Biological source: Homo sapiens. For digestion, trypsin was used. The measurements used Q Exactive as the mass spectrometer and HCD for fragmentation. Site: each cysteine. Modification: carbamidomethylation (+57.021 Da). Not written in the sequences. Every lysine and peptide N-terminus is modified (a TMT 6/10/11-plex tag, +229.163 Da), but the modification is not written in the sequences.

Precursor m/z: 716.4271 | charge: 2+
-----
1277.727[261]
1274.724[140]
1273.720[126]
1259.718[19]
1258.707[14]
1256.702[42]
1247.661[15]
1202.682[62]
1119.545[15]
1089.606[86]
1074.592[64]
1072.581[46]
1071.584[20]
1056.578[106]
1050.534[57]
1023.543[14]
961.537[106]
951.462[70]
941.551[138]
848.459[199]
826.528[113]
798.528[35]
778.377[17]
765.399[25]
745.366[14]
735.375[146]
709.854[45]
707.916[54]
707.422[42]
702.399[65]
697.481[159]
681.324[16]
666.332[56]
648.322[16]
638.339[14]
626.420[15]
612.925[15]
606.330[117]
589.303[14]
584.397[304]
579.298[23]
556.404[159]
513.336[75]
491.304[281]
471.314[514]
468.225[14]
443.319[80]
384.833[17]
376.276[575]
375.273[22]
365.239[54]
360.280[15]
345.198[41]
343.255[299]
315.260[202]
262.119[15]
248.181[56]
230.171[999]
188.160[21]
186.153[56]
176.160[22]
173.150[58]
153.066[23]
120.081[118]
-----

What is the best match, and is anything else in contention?
LQLLEDDK
Estimated confidence: 99%
Competing matches: none in contention

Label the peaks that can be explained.
mz,ion
230.171,cleaved tag
315.260,a1
343.255,b1
376.276,y1
443.319,a2
471.314,b2
491.304,y2
556.404,a3
584.397,b3
589.303,y3-NH3
606.330,y3
697.481,b4
707.422,precursor-H2O++
707.916,precursor-NH3++
735.375,y4
798.528,a5
826.528,b5
848.459,y5
941.551,b6
961.537,y6
1056.578,b7
1071.584,y7-H2O
1072.581,y7-NH3
1089.606,y7

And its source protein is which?
Poly [ADP-ribose] polymerase 1 (PARP1, P09874), residues 572 to 579.